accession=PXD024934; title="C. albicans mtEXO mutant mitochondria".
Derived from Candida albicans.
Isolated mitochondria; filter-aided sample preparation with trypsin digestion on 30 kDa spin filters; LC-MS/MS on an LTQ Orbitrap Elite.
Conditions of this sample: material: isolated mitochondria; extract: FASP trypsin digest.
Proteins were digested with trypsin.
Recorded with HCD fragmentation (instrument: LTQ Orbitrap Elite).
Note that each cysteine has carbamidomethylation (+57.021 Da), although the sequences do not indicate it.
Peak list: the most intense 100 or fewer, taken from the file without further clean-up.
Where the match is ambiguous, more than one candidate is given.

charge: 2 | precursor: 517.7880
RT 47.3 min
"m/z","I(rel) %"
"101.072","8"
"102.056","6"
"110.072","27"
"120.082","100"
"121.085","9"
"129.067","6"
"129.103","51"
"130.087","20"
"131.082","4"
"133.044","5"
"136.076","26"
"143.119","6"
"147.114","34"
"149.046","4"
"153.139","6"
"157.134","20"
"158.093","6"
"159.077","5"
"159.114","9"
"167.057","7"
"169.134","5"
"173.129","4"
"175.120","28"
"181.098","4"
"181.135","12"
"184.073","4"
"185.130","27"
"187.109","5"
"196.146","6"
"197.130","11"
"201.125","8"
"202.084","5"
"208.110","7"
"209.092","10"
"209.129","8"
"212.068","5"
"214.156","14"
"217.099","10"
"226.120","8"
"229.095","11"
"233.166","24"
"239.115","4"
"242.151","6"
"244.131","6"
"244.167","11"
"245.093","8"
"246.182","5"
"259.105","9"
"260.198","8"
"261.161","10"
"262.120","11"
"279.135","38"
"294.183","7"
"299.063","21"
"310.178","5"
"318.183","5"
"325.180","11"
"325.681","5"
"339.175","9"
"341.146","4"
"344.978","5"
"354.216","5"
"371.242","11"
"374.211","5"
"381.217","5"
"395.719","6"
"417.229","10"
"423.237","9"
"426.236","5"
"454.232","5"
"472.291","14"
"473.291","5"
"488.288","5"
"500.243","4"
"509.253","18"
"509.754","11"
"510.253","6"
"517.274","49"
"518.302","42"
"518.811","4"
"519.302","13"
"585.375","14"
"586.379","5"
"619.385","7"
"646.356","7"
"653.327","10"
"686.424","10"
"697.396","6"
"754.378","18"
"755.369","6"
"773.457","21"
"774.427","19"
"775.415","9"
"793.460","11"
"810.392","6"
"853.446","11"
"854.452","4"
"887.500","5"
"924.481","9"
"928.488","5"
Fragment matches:
mz,ion
175.120,y1+ +R
371.242,y3+ +PV
472.291,y4+ +T
585.375,y5+ +I
686.424,y6+ +T
773.457,y7+ +S
887.500,y8+ +N
262.120,b2+ +FN
158.093,y1-NH3+
354.216,y3-NH3+
245.093,b2-NH3+
120.082,immonium F
121.085,immonium F M+1
473.291,y4+ M+1
586.379,y5+ M+1
Putative peptide: FNSTITPVR
Reliability: very strong, 99%
Modified residues: none | Theoretical neutral mass: 1033.5556 Da | Mass error: +5.6 ppm | Backbone bonds with an ion: 7 of 8 | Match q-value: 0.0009 | Species: Candida albicans | Observed mass: 1033.561 Da | Order taken from the database: P7-V8